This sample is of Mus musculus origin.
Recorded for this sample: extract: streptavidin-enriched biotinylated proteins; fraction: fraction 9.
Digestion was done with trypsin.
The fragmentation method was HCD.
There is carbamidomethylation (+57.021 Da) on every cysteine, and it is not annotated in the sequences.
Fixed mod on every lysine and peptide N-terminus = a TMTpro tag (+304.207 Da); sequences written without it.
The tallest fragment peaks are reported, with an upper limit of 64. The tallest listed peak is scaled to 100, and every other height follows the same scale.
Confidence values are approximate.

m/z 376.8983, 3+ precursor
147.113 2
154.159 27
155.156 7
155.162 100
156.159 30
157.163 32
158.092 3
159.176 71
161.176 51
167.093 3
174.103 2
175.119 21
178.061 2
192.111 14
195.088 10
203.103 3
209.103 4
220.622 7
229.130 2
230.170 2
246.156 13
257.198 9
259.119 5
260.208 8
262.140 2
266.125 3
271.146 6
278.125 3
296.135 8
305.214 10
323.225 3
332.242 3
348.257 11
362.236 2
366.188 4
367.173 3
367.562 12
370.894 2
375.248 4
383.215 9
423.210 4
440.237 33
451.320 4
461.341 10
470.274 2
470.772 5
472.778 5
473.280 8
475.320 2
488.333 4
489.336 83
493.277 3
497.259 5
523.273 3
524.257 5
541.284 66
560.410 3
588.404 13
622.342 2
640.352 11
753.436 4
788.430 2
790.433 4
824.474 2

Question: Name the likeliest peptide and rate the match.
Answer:
#1 ALVTGHAR [0.99]

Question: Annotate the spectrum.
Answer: 175.119 y1; 246.156 y2; 383.215 y3; 192.111 y3^2; 440.237 y4; 220.622 y4^2; 541.284 y5; 271.146 y5^2; 640.352 y6; 753.436 y7; 489.336 b2; 588.404 b3; 158.092 y1-NH3; 229.130 y2-NH3; 366.188 y3-NH3; 423.210 y4-NH3; 523.273 y5-H2O; 524.257 y5-NH3; 262.140 y5-H2O^2; 622.342 y6-H2O; 348.257 a1; 461.341 a2; 560.410 a3; 370.894 p-H2O^3; 167.093 int. GH-CO; 195.088 int. GH; 209.103 int. HA; 266.125 int. GHA; 278.125 int. TGH-H2O; 296.135 int. TGH; 367.173 int. TGHA; 305.214 intact tag

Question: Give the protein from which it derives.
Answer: Leucine-rich PPR motif-containing protein, mitochondrial (Lrpprc, Q6PB66), residues 236 to 243.

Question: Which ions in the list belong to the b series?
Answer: b2 and b3.